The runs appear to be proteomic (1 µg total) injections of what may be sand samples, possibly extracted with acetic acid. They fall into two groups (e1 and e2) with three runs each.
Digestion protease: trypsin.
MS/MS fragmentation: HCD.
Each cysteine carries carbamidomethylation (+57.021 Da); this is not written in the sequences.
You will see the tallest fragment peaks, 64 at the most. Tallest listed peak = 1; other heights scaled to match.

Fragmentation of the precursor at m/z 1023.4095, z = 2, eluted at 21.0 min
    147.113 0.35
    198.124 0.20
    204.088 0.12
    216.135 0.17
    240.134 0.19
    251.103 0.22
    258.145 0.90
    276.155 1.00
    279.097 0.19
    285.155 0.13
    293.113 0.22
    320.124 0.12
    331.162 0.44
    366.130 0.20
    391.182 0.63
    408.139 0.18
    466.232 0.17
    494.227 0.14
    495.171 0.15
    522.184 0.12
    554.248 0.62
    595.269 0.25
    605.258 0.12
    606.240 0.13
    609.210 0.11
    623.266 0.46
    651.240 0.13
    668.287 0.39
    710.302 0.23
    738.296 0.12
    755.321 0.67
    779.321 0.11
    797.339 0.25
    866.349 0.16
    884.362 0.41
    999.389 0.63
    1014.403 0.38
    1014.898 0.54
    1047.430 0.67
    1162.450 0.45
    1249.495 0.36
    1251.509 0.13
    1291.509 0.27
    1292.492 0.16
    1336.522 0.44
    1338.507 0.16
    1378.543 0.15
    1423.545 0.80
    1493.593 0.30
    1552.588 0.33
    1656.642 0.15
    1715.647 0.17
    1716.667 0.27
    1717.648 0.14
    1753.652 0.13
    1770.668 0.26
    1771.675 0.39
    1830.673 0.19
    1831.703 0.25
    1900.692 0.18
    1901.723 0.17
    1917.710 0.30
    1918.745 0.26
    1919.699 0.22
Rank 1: KSDYESSSDYESNYDEK
Confidence: high
Formula: C85H120N20O39; Calculated monoisotopic mass: 2044.8022 Da; Backbone bonds with an ion: 16 of 16
Peak identities:
    147.113 0.35 y1
    198.124 0.20 b2-H2O
    204.088 0.12 ?
    216.135 0.17 b2
    240.134 0.19 ?
    251.103 0.22 DY-CO internal
    258.145 0.90 y2-H2O
    276.155 1.00 y2
    279.097 0.19 DY internal
    285.155 0.13 ?
    293.113 0.22 YE internal
    320.124 0.12 ?
    331.162 0.44 b3
    366.130 0.20 SDY internal
    391.182 0.63 y3
    408.139 0.18 DYE internal
    466.232 0.17 a4
    494.227 0.14 b4
    495.171 0.15 SDYE internal
    522.184 0.12 NYDE internal
    554.248 0.62 y4
    595.269 0.25 a5
    605.258 0.12 b5-H2O
    606.240 0.13 b5-NH3
    609.210 0.11 ?
    623.266 0.46 b5
    651.240 0.13 ?
    668.287 0.39 y5
    710.302 0.23 b6
    738.296 0.12 y6-NH3
    755.321 0.67 y6
    779.321 0.11 b7-H2O
    797.339 0.25 b7
    866.349 0.16 b8-H2O
    884.362 0.41 b8
    999.389 0.63 b9
    1014.403 0.38 parent-H2O++
    1014.898 0.54 parent-NH3++
    1047.430 0.67 y8
    1162.450 0.45 b10
    1249.495 0.36 y10
    1251.509 0.13 ?
    1291.509 0.27 b11
    1292.492 0.16 ?
    1336.522 0.44 y11
    1338.507 0.16 ?
    1378.543 0.15 b12
    1423.545 0.80 y12
    1493.593 0.30 ?
    1552.588 0.33 y13
    1656.642 0.15 ?
    1715.647 0.17 y14
    1716.667 0.27 ?
    1717.648 0.14 ?
    1753.652 0.13 b15-NH3
    1770.668 0.26 b15
    1771.675 0.39 b15 M+1
    1830.673 0.19 y15
    1831.703 0.25 ?
    1900.692 0.18 y16-NH3
    1901.723 0.17 ?
    1917.710 0.30 y16
    1918.745 0.26 ?
    1919.699 0.22 ?